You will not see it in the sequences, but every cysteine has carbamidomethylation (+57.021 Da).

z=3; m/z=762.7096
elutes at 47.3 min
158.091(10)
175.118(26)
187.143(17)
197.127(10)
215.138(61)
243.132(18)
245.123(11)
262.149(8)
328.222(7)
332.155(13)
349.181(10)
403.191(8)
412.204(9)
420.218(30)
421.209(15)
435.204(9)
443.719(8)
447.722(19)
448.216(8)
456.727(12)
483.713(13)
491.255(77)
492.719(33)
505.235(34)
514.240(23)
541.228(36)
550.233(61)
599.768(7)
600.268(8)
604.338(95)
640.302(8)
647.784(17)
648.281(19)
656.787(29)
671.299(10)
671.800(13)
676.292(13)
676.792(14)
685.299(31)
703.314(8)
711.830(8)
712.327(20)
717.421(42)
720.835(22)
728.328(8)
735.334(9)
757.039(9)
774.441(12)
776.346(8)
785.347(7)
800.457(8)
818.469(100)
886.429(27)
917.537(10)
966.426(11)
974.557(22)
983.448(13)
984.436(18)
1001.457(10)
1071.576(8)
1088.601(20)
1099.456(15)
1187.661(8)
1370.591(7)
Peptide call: EIYAQLIDDVNGVTILAASSR + a calcium ion in place of two protons (+37.947 Da) (site open)
Chance of being right: 0.90
Source protein: Large ribosomal subunit protein uL18 (rplR, A5FN05) | Neutral mass: 2285.107 Da
Fragment assignments: 158.091 is y1-NH3; 175.118 is y1; 215.138 is a2; 243.132 is b2; 245.123 is y2-NH3; 262.149 is y2; 328.222 is int. TIL; 332.155 is y3-NH3; 349.181 is y3; 403.191 is y4-NH3; 420.218 is y4; 491.255 is y5; 604.338 is y6; 717.421 is y7; 757.039 is precursor-NH3+++; 800.457 is y8-H2O; 818.469 is y8; 917.537 is y9; 966.426 is b8-H2O; 974.557 is y10; 984.436 is b8; 1071.576 is y11-NH3; 1088.601 is y11; 1099.456 is b9; 1187.661 is y12

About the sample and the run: The sample material stems from Flavobacterium johnsoniae UW101. Conditions of this sample: strain: UW101; material: soluble fraction; extract: SDS-PAGE gel bands, trypsin digest. The digesting enzyme was trypsin. MS instrument: Orbitrap Fusion Lumos.